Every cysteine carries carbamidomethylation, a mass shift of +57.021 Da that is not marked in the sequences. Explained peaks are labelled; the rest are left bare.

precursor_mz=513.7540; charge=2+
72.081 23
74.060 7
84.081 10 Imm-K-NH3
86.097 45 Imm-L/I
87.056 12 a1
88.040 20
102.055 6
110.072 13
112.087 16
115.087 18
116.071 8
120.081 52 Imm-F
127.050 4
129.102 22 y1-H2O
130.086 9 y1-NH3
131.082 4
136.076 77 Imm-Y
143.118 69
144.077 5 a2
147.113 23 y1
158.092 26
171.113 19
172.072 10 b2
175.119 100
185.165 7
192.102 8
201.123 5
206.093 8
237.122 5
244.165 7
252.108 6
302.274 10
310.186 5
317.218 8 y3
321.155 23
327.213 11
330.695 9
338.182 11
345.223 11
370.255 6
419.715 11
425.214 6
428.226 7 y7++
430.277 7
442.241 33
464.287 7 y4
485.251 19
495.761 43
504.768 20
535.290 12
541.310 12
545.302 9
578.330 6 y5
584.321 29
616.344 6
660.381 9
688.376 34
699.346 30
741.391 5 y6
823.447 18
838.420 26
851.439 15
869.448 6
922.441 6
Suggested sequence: NGNYNFGLK (very high, 99%)
Monoisotopic mass: 1025.4930 Da
Error: +0.4 ppm
Cleavages seen: 6 of 8
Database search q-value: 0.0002
Residues the ladder does not order: N1-G2, G7-L8
Likely interfering peptide: GLRDVFYR, charge 2, m/z 513.28; its peaks: b2 171.113, y1 175.119, b3 327.213, y2 338.182, b4 442.241, y3 485.251, b5 541.310, y4 584.321, b6 688.376, y5 699.346, b7 851.439

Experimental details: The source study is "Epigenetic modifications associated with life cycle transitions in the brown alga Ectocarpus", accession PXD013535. The analysed material came from Ectocarpus siliculosus. Sample details: strain: Ec32; material: histones from isolated nuclei; extract: acid-extracted histones, SDS-PAGE gel band, protease digest. Protein cleavage by trypsin. MS instrument: Q Exactive HF-X | fragmentation: HCD.